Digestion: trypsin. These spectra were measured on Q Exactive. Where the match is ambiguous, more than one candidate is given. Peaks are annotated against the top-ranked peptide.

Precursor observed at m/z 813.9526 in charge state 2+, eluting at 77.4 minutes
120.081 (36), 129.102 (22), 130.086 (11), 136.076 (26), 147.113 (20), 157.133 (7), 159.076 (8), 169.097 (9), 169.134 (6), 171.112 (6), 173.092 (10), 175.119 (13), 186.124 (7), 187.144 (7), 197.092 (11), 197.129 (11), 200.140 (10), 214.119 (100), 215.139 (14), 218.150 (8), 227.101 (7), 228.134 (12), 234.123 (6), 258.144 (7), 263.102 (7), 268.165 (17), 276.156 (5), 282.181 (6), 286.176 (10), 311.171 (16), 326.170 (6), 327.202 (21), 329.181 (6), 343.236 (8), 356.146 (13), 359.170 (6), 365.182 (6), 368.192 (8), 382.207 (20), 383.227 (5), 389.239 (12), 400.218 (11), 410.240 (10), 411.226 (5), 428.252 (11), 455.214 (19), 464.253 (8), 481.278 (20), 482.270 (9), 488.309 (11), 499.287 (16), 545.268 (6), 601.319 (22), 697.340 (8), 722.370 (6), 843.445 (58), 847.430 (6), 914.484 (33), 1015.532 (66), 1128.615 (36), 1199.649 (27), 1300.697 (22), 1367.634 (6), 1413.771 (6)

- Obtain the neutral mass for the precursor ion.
  The calculation (m/z − 1.00728) × 2 returns 1625.891 Da.

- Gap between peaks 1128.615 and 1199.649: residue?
  Peak-to-peak difference 71.034; matches alanine (A), residue mass 71.037.

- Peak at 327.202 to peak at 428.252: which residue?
  The gap comes to 101.050. The residue that fits is threonine (T), residue mass 101.048.

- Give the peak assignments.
  147.113 → y1+ +K
276.156 → y2+ +E
389.239 → y3+ +L
488.309 → y4+ +V
843.445 → y7+ +PEE
914.484 → y8+ +A
1015.532 → y9+ +T
1128.615 → y10+ +I
1199.649 → y11+ +A
1300.697 → y12+ +T
1413.771 → y13+ +L
214.119 → b2+ +VN
327.202 → b3+ +L
428.252 → b4+ +T
499.287 → b5+ +A
129.102 → y1-H2O+
130.086 → y1-NH3+
258.144 → y2-H2O+
197.092 → b2-NH3+
410.240 → b4-H2O+
411.226 → b4-NH3+
481.278 → b5-H2O+
186.124 → a2+
169.097 → internal AP
173.092 → internal TA
187.144 → internal LT-CO
197.129 → internal LT-H2O
200.140 → internal NL-CO
215.139 → internal LT
227.101 → internal PE
228.134 → internal NL
268.165 → internal LTA-H2O
286.176 → internal LTA
311.171 → internal NLT-H2O
329.181 → internal NLT
356.146 → internal PEE
383.227 → internal ITAP
400.218 → internal NLTA
455.214 → internal PEEV
697.340 → internal PEEVLE

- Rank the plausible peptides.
  VNLTAITAPEEVLEK [confident, 99%]

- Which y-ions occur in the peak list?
  y1, y2, y3, y4, y7, y8, y9, y10, y11, y12 and y13.